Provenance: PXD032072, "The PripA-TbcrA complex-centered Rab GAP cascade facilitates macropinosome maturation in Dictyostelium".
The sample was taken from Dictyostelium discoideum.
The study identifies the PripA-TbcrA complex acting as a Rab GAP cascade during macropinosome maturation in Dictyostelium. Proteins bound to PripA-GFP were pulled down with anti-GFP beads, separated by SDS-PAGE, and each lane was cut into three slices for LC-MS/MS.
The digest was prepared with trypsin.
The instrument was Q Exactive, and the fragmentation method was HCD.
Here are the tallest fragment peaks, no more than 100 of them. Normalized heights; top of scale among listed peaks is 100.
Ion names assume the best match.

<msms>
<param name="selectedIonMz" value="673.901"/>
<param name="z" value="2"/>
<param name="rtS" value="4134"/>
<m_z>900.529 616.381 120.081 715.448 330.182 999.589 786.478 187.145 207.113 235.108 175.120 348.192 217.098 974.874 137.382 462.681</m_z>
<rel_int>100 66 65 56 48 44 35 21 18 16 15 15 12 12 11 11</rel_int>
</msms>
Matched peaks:
Imm-F	120.081
y1	175.120
a2	207.113
b2-H2O	217.098
b2	235.108
b3-H2O	330.182
b3	348.192
y6	616.381
y7	715.448
y8	786.478
y9	900.529
y10	999.589
Putative peptide: FSIVNAVGSLIAR, probability 0.99
Monoisotopic mass: 1345.7718 Da | Protein: Glutamine--fructose-6-phosphate aminotransferase [isomerizing] (DDB_G0286603, Q54LK1) | Protein positions: 414-426 | Species: Dictyostelium discoideum | Observed mass: 1345.787 Da | Residues the ladder does not order: F1-S2, G8-A12